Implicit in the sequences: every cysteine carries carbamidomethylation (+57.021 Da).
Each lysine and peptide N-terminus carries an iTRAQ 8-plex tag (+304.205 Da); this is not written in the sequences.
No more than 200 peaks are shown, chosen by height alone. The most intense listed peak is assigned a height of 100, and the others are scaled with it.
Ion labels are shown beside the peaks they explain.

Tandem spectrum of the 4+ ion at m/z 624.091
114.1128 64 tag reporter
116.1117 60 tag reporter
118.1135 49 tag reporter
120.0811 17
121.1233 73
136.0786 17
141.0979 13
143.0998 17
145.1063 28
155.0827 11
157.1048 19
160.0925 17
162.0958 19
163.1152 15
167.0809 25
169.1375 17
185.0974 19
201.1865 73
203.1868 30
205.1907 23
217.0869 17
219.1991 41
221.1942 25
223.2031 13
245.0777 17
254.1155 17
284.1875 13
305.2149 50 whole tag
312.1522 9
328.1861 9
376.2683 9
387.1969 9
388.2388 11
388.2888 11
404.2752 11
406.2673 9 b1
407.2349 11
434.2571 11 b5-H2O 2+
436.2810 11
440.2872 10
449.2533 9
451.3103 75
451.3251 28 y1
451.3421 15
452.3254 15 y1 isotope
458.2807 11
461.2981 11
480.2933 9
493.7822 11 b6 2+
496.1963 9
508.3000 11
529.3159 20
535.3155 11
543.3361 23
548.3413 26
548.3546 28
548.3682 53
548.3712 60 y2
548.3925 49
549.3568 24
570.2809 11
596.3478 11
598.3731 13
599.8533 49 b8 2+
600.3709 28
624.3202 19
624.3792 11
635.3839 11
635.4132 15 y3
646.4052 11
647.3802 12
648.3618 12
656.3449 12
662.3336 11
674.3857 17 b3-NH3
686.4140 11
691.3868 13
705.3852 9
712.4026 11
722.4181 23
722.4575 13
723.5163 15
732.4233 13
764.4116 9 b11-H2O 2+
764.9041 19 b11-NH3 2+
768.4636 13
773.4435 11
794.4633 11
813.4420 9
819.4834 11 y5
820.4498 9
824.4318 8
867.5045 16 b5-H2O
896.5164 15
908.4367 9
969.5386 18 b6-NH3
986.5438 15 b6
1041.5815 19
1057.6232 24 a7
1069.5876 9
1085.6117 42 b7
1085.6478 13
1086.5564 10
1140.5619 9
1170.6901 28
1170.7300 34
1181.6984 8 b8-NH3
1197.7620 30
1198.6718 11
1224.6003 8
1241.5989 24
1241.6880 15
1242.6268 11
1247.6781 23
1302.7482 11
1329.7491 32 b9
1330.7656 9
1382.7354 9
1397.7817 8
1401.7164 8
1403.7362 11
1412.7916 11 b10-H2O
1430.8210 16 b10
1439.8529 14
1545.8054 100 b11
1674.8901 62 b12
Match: TERPPTVLMTDEPSSPK
How sure: almost certain, 99%
Formula: C94[13C]14H181N27[15N]2O35S
Explained intensity: 32%
Backbone bonds with an ion: 11 of 16
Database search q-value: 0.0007
Protein's organism: Felis catus
Stretches of unproven order: E2-T6, P13-S14

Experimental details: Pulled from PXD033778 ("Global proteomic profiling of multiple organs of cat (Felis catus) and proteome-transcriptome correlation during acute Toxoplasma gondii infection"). The sample material stems from Felis catus. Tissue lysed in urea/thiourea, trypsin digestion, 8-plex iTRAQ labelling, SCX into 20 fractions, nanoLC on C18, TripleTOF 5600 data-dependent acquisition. Recorded for this sample: time: 7 days post-infection. The proteins underwent trypsin digestion. Measured on TripleTOF 5600.